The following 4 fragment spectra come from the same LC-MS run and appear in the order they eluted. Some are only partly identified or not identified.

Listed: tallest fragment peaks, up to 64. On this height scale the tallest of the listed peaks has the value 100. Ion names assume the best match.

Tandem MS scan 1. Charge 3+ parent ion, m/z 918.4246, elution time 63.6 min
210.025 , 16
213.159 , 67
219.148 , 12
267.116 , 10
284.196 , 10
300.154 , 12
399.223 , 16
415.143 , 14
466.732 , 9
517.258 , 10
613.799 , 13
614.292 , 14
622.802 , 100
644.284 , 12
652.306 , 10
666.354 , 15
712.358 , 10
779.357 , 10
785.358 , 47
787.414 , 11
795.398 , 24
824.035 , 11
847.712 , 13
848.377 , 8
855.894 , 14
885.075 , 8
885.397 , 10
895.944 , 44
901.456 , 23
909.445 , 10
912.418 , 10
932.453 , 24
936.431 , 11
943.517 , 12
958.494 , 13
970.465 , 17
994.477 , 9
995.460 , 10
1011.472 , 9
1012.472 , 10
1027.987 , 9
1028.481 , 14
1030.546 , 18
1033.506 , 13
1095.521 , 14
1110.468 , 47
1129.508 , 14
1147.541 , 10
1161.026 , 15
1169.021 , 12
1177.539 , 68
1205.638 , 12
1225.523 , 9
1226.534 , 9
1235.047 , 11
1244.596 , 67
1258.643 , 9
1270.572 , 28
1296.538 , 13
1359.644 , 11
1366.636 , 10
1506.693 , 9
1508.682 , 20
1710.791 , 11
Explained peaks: 666.35: y5, 795.40: y6 +E, 932.45: y7 +H, 466.73: y7 2+, 1033.51: y8 +T, 517.26: y8 2+, 1147.54: y9 +N, 1244.60: y10 +P, 622.80: y10 2+, 1506.69: y12 +FD, 1710.79: y14 +GF, 855.89: y14 2+, 970.47: y16 2+ +TK, 1027.99: y17 2+ +D, 1177.54: y20 2+ +PSD, 1235.05: y21 2+ +D, 1270.57: y22 2+ +A, 885.08: y23 3+ +L, 213.16: b2 +VL, 284.20: b3 +A, 399.22: b4 +D, 1508.68: b14, 613.80: y10-H2O 2+, 614.29: y10-NH3 2+, 1169.02: y20-NH3 2+, 1226.53: y21-NH3 2+, 912.42: precursor-NH3 3+, 300.15: internal LAD, 415.14: internal DPSD, 644.28: internal PSDDTK, 1028.48: y17 2+ isotope
First choice: VLADPSDDTKGFFDPNTHENLTYR with an M+1 precursor
Match confidence: high
Mods: none | Bonds covered: 14 of 23 | Precursor neutral mass: 2752.252 Da (M+1 peak)

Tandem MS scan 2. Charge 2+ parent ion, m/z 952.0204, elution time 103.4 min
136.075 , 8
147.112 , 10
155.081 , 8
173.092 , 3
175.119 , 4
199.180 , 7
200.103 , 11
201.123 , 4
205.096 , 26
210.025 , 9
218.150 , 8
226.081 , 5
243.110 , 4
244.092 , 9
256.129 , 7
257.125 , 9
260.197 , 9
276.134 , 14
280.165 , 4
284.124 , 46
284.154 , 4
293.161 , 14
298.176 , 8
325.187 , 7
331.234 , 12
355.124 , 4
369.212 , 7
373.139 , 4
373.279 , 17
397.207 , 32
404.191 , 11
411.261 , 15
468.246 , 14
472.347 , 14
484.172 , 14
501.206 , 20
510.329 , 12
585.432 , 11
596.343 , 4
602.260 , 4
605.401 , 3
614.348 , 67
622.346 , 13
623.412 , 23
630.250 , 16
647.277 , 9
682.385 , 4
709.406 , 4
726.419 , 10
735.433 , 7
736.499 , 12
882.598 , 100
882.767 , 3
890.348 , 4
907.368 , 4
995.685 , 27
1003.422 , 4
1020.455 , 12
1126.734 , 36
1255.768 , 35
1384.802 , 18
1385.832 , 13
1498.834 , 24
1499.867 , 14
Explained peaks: 147.11: y1 +K, 260.20: y2 +L, 373.28: y3 +L, 472.35: y4 +V, 585.43: y5 +L, 882.60: y8 +PSI, 995.69: y9 +L, 1126.73: y10 +M, 1255.77: y11 +E, 1384.80: y12 +E, 1498.83: y13 +N, 205.10: b2 +FG, 276.13: b3 +A, 404.19: b4 +Q, 647.28: b6 +NE, 907.37: b8 +EM, 1020.46: b9 +L, 501.21: b5-NH3, 630.25: b6-NH3, 1003.42: b9-NH3, 200.10: internal AQ, 201.12: internal SI, 226.08: internal NE-H2O, 243.11: internal QN, 244.09: internal NE, 257.13: internal GAQ, 280.17: internal LPS-H2O, 298.18: internal LPS, 411.26: internal LPSI, 510.33: internal PSILV, 623.41: internal PSILVL
First choice: FGAQNEEMLPSILVLLK with an M+1 precursor
Match confidence: high
Mods: none | Bonds covered: 13 of 16 | Precursor neutral mass: 1902.026 Da (M+1 peak)

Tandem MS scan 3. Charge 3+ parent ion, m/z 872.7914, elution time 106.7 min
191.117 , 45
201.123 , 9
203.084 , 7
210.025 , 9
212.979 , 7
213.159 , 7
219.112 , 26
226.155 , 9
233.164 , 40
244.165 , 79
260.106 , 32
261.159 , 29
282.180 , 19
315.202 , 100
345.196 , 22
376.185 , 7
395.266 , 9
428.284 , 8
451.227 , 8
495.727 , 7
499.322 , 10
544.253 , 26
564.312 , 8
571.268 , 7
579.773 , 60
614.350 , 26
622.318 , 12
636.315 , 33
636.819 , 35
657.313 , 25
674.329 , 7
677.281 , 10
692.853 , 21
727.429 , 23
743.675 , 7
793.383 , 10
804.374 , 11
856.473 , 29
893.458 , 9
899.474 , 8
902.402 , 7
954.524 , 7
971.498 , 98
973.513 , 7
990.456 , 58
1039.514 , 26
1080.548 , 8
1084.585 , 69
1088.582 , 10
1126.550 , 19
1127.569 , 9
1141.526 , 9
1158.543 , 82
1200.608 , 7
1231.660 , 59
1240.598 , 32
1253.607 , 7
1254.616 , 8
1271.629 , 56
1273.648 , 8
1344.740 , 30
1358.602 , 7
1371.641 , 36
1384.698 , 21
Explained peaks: 244.17: y2 +PK, 315.20: y3 +A, 428.28: y4 +I, 499.32: y5 +A, 614.35: y6 +D, 727.43: y7 +L, 856.47: y8 +E, 971.50: y9 +D, 1084.59: y10 +I, 1231.66: y11 +F, 1344.74: y12 +I, 219.11: b2 +AF, 677.28: b6, 990.46: b9 +KNA, 495.73: b9 2+, 544.25: b10 2+ +P, 1158.54: b11 +A, 579.77: b11 2+, 1271.63: b12 +I, 636.32: b12 2+, 1384.70: b13 +I, 692.85: b13 2+, 226.16: y2-H2O, 902.40: b8-NH3, 1141.53: b11-NH3, 571.27: b11-NH3 2+, 1253.61: b12-H2O, 1254.62: b12-NH3, 191.12: a2, 233.16: internal IF-CO, 261.16: internal IF, 282.18: internal PAI, 376.19: internal FID, 395.27: internal PAII, 636.82: b12 2+ isotope
First choice: AFEEAEKNAPAIIFIDELDAIAPK with an M+1 precursor
Match confidence: high
Mods: none | Bonds covered: 16 of 23 | Precursor neutral mass: 2615.352 Da (M+1 peak)

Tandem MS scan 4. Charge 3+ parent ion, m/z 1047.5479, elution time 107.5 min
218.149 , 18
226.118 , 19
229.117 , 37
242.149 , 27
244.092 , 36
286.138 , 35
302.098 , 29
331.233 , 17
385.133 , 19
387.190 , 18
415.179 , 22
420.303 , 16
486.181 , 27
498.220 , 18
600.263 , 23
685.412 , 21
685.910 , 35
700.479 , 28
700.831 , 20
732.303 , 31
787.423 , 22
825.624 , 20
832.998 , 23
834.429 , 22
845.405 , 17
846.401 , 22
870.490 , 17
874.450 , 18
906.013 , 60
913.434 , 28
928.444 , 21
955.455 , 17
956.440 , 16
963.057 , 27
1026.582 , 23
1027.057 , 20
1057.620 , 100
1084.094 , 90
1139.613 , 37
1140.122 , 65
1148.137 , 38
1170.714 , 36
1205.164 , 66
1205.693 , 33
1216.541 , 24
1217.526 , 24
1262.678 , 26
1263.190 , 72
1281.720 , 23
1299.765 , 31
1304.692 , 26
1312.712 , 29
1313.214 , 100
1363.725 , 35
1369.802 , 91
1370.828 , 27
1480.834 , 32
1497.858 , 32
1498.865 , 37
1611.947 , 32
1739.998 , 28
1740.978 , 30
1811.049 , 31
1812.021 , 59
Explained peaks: 218.15: y2 +AK, 331.23: y3 +L, 700.48: y6 +KLQ, 1057.62: y9 +DEL, 1170.71: y10 +I, 1369.80: y12 +AQ, 685.41: y12 2+, 1497.86: y13 +Q, 1740.00: y15 +EL, 870.49: y15 2+, 1811.05: y16 +A, 906.01: y16 2+, 1026.58: y18 2+ +QI, 1084.09: y19 2+ +D, 1148.14: y20 2+ +Q, 1312.71: y23 2+ +TDL, 229.12: b2 +LD, 286.14: b3 +G, 415.18: b4 +E, 732.30: b7 +TTD, 845.41: b8 +L, 1216.54: b11 +QDQ, 1281.72: y11-NH3, 1480.83: y13-NH3, 1139.61: y20-NH3 2+, 498.22: b5-H2O, 955.46: b9-H2O, 242.15: internal LQ, 244.09: internal QD, 302.10: internal DGE, 685.91: y12 2+ isotope, 846.40: b8 isotope, 1140.12: y20-NH3 2+ isotope, 1313.21: y23 2+ isotope, 1498.87: y13 isotope
First choice: LDGETTDLQDQIAELQAQIDELKLQLAK with an M+1 precursor
Match confidence: low
Competing matches: LDGETTDLQDQIAELQ[+0.9840]AQIDELKLQLAK (very low); LDGETTDLQ[+0.9840]DQIAELQAQIDELKLQLAK (very low)
Precursor neutral mass: 3139.622 Da (M+1 peak)

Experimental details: Origin (species): Homo sapiens. Sample details: material: lung tissue; clinical group: lung adenocarcinoma tumor; method: nanoLC-MS/MS, Q Exactive Plus, data-dependent, label-free. Proteolysis: trypsin. Peptides were fragmented with HCD.